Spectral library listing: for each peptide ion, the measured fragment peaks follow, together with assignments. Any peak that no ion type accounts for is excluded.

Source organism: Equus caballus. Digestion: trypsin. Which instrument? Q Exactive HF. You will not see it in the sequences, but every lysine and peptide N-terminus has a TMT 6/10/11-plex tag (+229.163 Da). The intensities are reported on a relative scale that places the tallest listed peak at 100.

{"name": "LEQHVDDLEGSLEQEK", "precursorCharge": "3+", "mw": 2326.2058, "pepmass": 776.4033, "mz_array": [110.071, 230.170, 330.129, 343.253, 369.210, 376.275, 418.744, 472.296, 476.258, 505.318, 524.767, 533.771, 572.360, 590.314, 600.355, 616.348, 633.376, 654.834, 683.345, 709.419, 717.855, 737.413, 744.408, 762.419, 836.482, 875.502, 1019.556, 1066.535, 1148.600], "intensity_array": [68, 38, 5, 8, 54, 41, 14, 24, 28, 24, 6, 100, 8, 9, 71, 11, 23, 7, 6, 9, 7, 28, 7, 22, 6, 8, 13, 9, 5], "ion": ["imm. H", "tag ion", "internal VDD", "b1", "b4++", "y1", "b5++", "b2", "b6++", "y2", "b7-H2O++", "b7++", "a3", "b8++", "b3", "y3-NH3", "y3", "b9++", "b10++", "a4", "b11-H2O++", "b4", "y4-H2O", "y4", "b5", "y5", "y7", "b7", "y8"]}
Match confidence: very high

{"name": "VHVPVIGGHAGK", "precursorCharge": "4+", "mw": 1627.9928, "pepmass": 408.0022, "mz_array": [110.072, 167.093, 169.133, 195.087, 197.128, 209.103, 230.170, 233.652, 252.109, 301.243, 321.200, 323.146, 329.238, 349.710, 365.193, 376.275, 378.221, 433.297, 434.763, 438.302, 466.297, 484.298, 504.334, 537.372, 565.366, 641.392, 755.436, 868.519], "intensity_array": [92, 8, 63, 10, 31, 7, 53, 15, 15, 32, 22, 8, 83, 7, 8, 14, 19, 73, 22, 26, 100, 7, 76, 5, 16, 7, 18, 5], "ion": ["imm. H", "internal GH-CO", "internal VP-CO", "internal GH", "internal VP", "internal HA", "tag ion", "b2++", "internal GGH", "a1", "y4++", "internal GGHA", "b1", "y5++", "internal IGGH", "y1", "y6++", "y2", "y7++", "a2", "b2", "y8++", "y3", "a3", "b3", "y4", "y6", "y7"]}
Match confidence: very high